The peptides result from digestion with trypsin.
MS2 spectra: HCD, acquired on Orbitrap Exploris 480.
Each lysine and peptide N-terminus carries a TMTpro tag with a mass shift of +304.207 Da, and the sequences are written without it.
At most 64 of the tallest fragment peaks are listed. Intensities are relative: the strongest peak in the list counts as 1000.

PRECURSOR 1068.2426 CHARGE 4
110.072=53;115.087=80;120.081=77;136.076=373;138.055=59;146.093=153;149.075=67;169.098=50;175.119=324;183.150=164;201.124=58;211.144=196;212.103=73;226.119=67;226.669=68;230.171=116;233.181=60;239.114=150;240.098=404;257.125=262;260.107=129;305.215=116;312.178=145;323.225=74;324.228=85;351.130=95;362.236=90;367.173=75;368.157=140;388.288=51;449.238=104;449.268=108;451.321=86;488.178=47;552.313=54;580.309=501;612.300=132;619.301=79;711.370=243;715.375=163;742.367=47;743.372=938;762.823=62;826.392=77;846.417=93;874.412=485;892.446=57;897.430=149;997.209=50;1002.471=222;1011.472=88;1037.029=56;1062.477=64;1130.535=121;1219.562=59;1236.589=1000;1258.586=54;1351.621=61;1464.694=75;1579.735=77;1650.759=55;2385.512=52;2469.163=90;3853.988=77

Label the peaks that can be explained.
ion	m/z
Imm-H	110.07
Imm-F	120.08
Imm-Y	136.08
y1	175.12
int(PL-CO)	183.15
int(LS)	201.12
int(PL)	211.14
int(QP)	226.12
int(QQ)	257.13
int(MQ)	260.11
tag ion	305.22
y2	312.18
int(PLL)	324.23
b1	362.24
y3	449.24
b2	449.27
a3	552.31
b3	580.31
y4	612.30
y5	711.37
a4	715.38
b4	743.37
y6	826.39
a5	846.42
b5	874.41
y7	897.43
b6	1002.47
y8	1011.47
b7	1130.54
y10-NH3	1219.56
y10	1236.59
b8	1258.59
y11	1351.62
y12	1464.69
y13	1579.74
y14	1650.76

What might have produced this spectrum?
GSMYMQQQQPLLSTQDFNM[+15.9949]AADIDPQNADVYHHR [confident]

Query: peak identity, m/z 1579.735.
The ion y13 gives the peak at m/z 1579.735; it corresponds to the last 13 residues (DIDPQNADVYHHR), charge 1+.